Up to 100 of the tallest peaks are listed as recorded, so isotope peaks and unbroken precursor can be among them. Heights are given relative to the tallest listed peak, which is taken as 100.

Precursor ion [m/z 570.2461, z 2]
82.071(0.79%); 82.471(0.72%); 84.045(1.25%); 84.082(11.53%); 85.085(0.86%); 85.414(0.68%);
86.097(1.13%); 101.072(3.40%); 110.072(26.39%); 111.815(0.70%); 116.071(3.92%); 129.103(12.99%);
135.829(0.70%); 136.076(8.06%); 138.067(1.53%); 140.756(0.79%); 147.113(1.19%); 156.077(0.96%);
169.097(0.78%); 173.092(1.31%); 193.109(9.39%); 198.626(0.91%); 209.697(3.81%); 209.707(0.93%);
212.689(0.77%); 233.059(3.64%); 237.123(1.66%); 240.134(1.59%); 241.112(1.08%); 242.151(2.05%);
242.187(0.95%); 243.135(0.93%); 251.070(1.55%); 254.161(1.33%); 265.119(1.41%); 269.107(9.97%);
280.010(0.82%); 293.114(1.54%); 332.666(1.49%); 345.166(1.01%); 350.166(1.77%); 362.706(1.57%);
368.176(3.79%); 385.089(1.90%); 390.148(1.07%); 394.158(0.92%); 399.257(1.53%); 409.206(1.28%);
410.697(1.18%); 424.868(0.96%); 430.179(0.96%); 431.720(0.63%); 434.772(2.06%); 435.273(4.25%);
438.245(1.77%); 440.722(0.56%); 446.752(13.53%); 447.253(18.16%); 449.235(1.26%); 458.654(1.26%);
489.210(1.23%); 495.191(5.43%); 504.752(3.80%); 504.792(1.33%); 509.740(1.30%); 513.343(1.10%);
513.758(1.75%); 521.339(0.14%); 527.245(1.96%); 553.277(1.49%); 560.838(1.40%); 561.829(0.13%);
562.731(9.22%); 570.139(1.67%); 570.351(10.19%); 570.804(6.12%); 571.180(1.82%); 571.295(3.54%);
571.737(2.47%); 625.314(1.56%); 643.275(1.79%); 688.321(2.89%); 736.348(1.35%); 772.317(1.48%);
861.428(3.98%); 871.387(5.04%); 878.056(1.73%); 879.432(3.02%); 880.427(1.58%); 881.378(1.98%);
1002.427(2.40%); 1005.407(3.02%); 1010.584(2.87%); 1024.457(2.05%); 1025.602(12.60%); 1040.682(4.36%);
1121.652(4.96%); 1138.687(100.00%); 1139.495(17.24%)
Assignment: HMVEKTYEC - high, 99%
Molecular formula: C48H74N12O16S2
Bond coverage: 7 of 8
Species: Homo sapiens
Assignments:
| m/z | ion |
|---|---|
| 84.05 | imm E-H2O |
| 84.08 | imm K-NH3 |
| 85.09 | imm K-NH3 M+1 |
| 110.07 | imm H |
| 136.08 | imm Y |
| 233.06 | y2-H2O |
| 241.11 | a2 |
| 251.07 | y2 |
| 269.11 | b2 |
| 350.17 | b3-H2O |
| 368.18 | b3 |
| 509.74 | b8²⁺ |
| 625.31 | b5 |
| 643.28 | y5 |
| 772.32 | y6 |
| 871.39 | y7 |
| 1002.43 | y8 |

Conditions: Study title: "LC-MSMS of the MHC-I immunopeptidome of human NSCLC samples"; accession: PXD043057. Taxonomy: Homo sapiens. Undigested sample; no protease applied. Mass spectrometer used: orbitrap.